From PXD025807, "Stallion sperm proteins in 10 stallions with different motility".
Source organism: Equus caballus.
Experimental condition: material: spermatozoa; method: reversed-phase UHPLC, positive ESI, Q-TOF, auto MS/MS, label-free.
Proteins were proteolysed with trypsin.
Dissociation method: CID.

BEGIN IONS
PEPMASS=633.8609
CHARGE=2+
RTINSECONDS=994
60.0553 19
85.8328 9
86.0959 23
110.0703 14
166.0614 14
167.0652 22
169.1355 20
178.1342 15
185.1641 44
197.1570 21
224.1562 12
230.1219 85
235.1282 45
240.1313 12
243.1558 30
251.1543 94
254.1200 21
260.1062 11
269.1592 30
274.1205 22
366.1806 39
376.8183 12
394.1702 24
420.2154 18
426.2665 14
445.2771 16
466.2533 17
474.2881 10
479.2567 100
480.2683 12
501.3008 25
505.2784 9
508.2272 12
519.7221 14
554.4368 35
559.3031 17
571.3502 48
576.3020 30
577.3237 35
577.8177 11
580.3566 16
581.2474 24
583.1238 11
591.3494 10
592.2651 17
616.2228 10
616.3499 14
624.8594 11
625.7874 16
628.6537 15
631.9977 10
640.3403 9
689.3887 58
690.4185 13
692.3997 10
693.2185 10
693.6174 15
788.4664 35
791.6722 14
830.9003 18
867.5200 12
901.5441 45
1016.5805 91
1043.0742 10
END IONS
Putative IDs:
1. IHDIVLVGGSTR (prob. 70%)
2. IHDLVLVGGSTR (prob. 30%)
Mass alone cannot separate the I and L versions.
Observed mass: 1265.707 Da
Annotation, assuming the first:
imm. L/I	86.0959
imm. H	110.0703
b2	251.1543
b3	366.1806
y4	420.2154
b4	479.2567
y6	576.3020
y11 2+	577.3237
p-H2O 2+	624.8594
y7	689.3887
y8	788.4664
y9	901.5441
y10	1016.5805